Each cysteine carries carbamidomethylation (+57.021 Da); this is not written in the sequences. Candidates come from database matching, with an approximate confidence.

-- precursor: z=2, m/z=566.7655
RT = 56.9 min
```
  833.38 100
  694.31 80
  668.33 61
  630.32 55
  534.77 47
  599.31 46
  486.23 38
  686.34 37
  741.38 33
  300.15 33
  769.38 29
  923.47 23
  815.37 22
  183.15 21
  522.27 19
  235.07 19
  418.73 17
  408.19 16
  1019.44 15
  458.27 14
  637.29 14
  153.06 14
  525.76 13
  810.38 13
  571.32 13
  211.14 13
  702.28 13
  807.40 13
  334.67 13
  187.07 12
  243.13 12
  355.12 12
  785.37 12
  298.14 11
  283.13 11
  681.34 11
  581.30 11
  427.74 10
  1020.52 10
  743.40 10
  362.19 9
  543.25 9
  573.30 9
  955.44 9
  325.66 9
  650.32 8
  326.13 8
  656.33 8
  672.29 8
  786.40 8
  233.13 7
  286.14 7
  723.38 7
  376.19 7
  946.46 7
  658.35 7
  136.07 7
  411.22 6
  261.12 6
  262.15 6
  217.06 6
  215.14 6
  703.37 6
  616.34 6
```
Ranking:
1. [-17.0265]-QDVLGDLM[+15.9949]SR [strong]
Chemical formula: C46H77N13O18S | Monoisotopic mass: 1131.5230 Da | Bond coverage: 5 of 9 | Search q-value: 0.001 | Observed mass: 1131.516 Da | Order taken from the database: Q1-V3, L7-M8, S9-R10
Annotated peaks: 694.31 is y6 | 630.32 is y6-64 | 534.77 is p-64^2+ | 522.27 is y4 | 458.27 is y4-64 | 637.29 is y5 | 807.40 is y7 | 298.14 is a3 | 743.40 is y7-64 | 573.30 is y5-64 | 326.13 is b3 | 262.15 is y2

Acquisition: Enzymatic digestion was performed using trypsin. Acquisition: HCD on Orbitrap Fusion Lumos.